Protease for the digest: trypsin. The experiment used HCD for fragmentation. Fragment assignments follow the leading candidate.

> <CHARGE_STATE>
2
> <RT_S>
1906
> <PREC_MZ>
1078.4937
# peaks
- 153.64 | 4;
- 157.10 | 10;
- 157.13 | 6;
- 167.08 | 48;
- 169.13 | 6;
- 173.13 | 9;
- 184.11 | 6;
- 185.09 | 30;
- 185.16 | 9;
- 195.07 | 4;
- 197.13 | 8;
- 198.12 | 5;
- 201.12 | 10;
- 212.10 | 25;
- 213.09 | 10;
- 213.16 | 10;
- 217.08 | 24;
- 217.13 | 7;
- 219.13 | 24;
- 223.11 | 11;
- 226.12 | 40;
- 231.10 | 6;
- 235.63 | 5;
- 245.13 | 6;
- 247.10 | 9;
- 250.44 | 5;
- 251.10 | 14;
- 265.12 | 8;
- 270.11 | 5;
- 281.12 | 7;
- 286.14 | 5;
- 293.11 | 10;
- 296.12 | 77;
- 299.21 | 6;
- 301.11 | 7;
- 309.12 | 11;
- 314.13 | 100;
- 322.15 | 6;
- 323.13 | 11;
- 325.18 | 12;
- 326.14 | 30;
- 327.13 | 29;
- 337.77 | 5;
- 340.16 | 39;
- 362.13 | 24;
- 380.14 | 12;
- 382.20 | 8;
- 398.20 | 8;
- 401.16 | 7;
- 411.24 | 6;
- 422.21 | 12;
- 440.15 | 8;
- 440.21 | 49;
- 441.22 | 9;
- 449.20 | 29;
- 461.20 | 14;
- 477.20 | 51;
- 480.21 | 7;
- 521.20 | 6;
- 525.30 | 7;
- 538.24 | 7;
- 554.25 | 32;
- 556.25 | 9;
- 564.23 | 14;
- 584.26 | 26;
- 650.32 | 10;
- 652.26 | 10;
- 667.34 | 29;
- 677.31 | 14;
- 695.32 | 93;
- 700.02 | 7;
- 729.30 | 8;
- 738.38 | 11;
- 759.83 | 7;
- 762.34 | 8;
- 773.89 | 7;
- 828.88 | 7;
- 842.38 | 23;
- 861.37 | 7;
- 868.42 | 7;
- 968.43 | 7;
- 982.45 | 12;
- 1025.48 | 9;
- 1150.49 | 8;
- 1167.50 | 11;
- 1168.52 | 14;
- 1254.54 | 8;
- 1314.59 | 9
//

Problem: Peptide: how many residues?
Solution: 19 residues long.

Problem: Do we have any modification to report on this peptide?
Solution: No, none to report.

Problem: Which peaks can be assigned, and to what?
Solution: y2 +SL at 219.13, y3 +Y at 382.20, y6 +PSE at 695.32, y7 +F at 842.38, b2 +NP at 212.10, b3 +Q at 340.16, b5 +VD at 554.25, b6 +I at 667.34, b7 +A at 738.38, b9 +ED at 982.45, b12 +NAF at 1314.59, y2-H2O at 201.12, y6-H2O at 677.31, b2-NH3 at 195.07, b3-H2O at 322.15, b3-NH3 at 323.13, b4-NH3 at 422.21, b6-NH3 at 650.32, b11-NH3 at 1150.49, a2 at 184.11, internal PSE-H2O at 296.12, internal DNA at 301.11, internal PSE at 314.13, internal PQV at 325.18, internal SEY-H2O at 362.13, internal SEY at 380.14, internal PQVD at 440.21, internal FPSE at 461.20, internal PSEY at 477.20, internal PSEYS at 564.23

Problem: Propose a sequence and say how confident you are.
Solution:
- NPQVDIAEDNAFFPSEYSL, 0.99

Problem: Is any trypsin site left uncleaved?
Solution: None present.

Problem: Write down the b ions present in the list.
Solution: b2, b3, b5, b6, b7, b9 and b12.

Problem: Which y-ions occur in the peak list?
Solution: y2, y3, y6 and y7.